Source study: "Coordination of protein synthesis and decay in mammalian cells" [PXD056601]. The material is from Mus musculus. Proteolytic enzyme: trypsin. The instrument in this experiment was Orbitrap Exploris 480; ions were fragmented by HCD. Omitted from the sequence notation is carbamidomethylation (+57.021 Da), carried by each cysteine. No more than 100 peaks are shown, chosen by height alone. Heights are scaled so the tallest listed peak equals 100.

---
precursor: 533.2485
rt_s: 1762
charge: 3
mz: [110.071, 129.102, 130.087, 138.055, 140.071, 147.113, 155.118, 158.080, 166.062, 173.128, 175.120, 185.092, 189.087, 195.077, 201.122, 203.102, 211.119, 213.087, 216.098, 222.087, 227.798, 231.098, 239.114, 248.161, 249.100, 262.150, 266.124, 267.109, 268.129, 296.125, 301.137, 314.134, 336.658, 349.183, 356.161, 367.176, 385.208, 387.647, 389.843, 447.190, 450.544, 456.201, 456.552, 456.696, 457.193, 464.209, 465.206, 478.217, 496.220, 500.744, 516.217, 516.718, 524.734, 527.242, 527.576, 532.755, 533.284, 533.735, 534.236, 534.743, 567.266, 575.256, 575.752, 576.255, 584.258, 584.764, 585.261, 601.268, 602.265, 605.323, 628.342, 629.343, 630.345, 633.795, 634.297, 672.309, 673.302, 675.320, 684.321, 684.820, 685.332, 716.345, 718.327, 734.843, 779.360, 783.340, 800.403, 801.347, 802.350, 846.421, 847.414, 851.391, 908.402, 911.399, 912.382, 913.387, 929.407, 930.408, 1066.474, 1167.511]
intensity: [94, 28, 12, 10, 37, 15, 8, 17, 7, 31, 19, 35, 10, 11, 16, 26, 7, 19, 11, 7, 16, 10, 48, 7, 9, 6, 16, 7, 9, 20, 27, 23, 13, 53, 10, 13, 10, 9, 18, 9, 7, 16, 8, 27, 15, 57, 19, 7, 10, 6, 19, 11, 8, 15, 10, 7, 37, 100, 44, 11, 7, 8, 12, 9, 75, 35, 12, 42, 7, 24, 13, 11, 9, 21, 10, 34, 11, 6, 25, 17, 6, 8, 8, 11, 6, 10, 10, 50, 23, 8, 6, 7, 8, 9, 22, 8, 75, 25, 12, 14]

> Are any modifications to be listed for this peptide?
Modifications to report: none.

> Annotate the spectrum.
175.120 (y1) | 262.150 (y2) | 349.183 (y3) | 464.209 (y4) | 601.268 (y5) | 301.137 (y5(2+)) | 672.309 (y6) | 336.658 (y6(2+)) | 801.347 (y7) | 929.407 (y8) | 465.206 (y8(2+)) | 1066.474 (y9) | 1167.511 (y10) | 584.258 (y10(2+)) | 633.795 (y11(2+)) | 684.321 (y12(2+)) | 456.552 (y12(3+)) | 734.843 (y13(2+)) | 231.098 (b2) | 447.190 (y4-NH3) | 783.340 (y7-H2O) | 911.399 (y8-H2O) | 912.382 (y8-NH3) | 456.201 (y8-H2O(2+)) | 456.696 (y8-NH3(2+)) | 524.734 (y9-H2O(2+)) | 575.256 (y10-H2O(2+)) | 575.752 (y10-NH3(2+)) | 675.320 (y12-H2O(2+)) | 213.087 (b2-H2O) | 314.134 (b3-H2O) | 779.360 (b7-H2O) | 908.402 (b8-H2O) | 203.102 (a2) | 527.242 (precursor-H2O(3+)) | 173.128 (internal-TV-CO) | 201.122 (internal-TV) | 211.119 (internal-TH-CO) | 239.114 (internal-TH) | 266.124 (internal-HQ) | 110.071 (Imm-H) | 527.576 (precursor-H2O(3+) isotope) | 576.255 (y10-NH3(2+) isotope) | 584.764 (y10(2+) isotope) | 585.261 (y10(2+) 2nd isotope) | 634.297 (y11(2+) isotope) | 684.820 (y12(2+) isotope) | 802.350 (y7 isotope) | 913.387 (y8-NH3 isotope) | 930.408 (y8 isotope)

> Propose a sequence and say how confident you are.
ETTVTHQEAHDSSR (confidence 0.90)